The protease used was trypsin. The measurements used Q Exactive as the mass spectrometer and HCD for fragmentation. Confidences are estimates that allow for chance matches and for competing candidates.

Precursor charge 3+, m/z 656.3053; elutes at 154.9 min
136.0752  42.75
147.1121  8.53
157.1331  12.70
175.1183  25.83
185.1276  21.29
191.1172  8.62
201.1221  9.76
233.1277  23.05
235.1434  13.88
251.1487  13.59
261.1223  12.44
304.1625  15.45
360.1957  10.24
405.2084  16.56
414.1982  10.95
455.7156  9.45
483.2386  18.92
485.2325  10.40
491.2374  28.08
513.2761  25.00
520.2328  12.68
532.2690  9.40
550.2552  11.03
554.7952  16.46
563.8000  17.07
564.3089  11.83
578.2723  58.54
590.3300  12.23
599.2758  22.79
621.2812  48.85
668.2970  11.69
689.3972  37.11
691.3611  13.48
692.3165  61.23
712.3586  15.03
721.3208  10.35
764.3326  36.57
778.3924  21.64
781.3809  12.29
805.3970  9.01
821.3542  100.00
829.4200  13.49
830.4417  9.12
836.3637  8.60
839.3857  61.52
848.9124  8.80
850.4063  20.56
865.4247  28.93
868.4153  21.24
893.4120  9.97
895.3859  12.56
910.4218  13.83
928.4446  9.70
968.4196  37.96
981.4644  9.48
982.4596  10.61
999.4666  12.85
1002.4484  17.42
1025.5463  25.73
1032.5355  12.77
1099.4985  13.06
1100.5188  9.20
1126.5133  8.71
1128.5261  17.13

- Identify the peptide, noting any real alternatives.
  PSTQANLESAFGGESMANR
Estimated confidence: 99%
Lower-ranked matches: none close

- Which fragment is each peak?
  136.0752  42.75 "unknown"
147.1121  8.53 "unknown"
157.1331  12.70 "unknown"
175.1183  25.83 "y1"
185.1276  21.29 "unknown"
191.1172  8.62 "unknown"
201.1221  9.76 "unknown"
233.1277  23.05 "unknown"
235.1434  13.88 "unknown"
251.1487  13.59 "unknown"
261.1223  12.44 "unknown"
304.1625  15.45 "unknown"
360.1957  10.24 "y3"
405.2084  16.56 "unknown"
414.1982  10.95 "b4"
455.7156  9.45 "unknown"
483.2386  18.92 "unknown"
485.2325  10.40 "b5"
491.2374  28.08 "y4"
513.2761  25.00 "unknown"
520.2328  12.68 "y10^2"
532.2690  9.40 "unknown"
550.2552  11.03 "unknown"
554.7952  16.46 "unknown"
563.8000  17.07 "unknown"
564.3089  11.83 "unknown"
578.2723  58.54 "y5"
590.3300  12.23 "unknown"
599.2758  22.79 "b6"
621.2812  48.85 "unknown"
668.2970  11.69 "unknown"
689.3972  37.11 "unknown"
691.3611  13.48 "unknown"
692.3165  61.23 "unknown"
712.3586  15.03 "b7"
721.3208  10.35 "unknown"
764.3326  36.57 "y7"
778.3924  21.64 "unknown"
781.3809  12.29 "unknown"
805.3970  9.01 "unknown"
821.3542  100.00 "y8"
829.4200  13.49 "unknown"
830.4417  9.12 "unknown"
836.3637  8.60 "unknown"
839.3857  61.52 "unknown"
848.9124  8.80 "unknown"
850.4063  20.56 "unknown"
865.4247  28.93 "unknown"
868.4153  21.24 "unknown"
893.4120  9.97 "unknown"
895.3859  12.56 "unknown"
910.4218  13.83 "b9-18"
928.4446  9.70 "b9"
968.4196  37.96 "y9"
981.4644  9.48 "b10-18"
982.4596  10.61 "b10-18 iso1"
999.4666  12.85 "b10"
1002.4484  17.42 "unknown"
1025.5463  25.73 "unknown"
1032.5355  12.77 "unknown"
1099.4985  13.06 "unknown"
1100.5188  9.20 "unknown"
1126.5133  8.71 "unknown"
1128.5261  17.13 "b11-18"

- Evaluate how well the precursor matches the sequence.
  theoretical_mz=656.3023; error=+4.6 ppm.

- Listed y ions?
  y1, y3, y4, y5, y7, y8, y9 and y10.